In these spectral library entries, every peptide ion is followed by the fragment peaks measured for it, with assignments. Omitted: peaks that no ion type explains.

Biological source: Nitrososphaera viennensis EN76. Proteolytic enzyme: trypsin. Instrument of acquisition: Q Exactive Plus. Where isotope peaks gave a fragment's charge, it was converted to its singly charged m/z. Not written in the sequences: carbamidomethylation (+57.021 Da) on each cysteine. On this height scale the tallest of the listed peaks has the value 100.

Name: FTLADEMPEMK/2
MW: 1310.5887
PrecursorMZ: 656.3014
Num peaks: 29
120.081 100 imm(F)
129.102 9 y1-H2O
130.086 3 y1-NH3
147.113 10 y1
157.134 15 int. LA-CO
185.129 8 int. LA
187.143 20 int. TL-CO
199.107 2 int. PE-CO
215.139 10 int. TL
221.129 72 a2
227.102 20 int. PE
231.113 49 b2-H2O
245.077 2 int. DE
249.123 42 b2
278.154 21 y2
286.177 2 int. TLA
300.155 4 int. LAD
316.113 4 int. ADE
344.197 35 b3-H2O
358.143 8 int. EMP
376.116 3 int. DEM
447.151 3 int. ADEM
504.248 91 y4
635.288 16 y5
746.320 3 y6-H2O
764.332 18 y6
879.355 47 y7
950.396 69 y8
1063.476 37 y9
Certainty: 0.99